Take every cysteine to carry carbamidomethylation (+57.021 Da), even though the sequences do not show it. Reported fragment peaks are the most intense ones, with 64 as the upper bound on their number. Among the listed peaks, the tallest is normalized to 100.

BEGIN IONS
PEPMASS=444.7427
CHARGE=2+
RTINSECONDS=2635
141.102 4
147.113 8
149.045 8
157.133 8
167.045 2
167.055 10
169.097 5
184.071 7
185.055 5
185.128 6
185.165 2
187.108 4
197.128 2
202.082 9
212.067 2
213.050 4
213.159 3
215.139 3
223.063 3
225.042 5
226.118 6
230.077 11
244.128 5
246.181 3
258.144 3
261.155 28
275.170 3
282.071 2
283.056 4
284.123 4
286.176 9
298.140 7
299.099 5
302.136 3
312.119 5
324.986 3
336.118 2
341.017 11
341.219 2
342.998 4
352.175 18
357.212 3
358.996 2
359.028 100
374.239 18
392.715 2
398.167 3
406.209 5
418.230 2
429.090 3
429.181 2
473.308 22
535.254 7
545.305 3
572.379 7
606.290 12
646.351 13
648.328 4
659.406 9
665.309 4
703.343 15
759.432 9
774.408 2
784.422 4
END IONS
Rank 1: NDSVVINK (0.70); alternatively NDSVVLNK (0.25)
The sequence fits with Ile and with Leu.
Observed mass: 887.471 Da
What each peak is for the leading candidate:
y1: 147.113
a2: 202.082
b2-H2O: 212.067
b2-NH3: 213.050
b2: 230.077
y2-NH3: 244.128
y2: 261.155
internal DSV-H2O: 284.123
internal SVV: 286.176
b3-H2O: 299.099
internal DSV: 302.136
y3-NH3: 357.212
y3: 374.239
b4-H2O: 398.167
y4: 473.308
y5: 572.379
y6: 659.406

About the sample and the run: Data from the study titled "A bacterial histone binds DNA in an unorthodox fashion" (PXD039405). Recorded for this sample: organism: Bdellovibrio bacteriovorus; material: cells; extract: whole cell extract; method: Q Exactive, HCD, 120 min gradient. The protein sample was treated with trypsin for digestion. Fragmentation technique: HCD.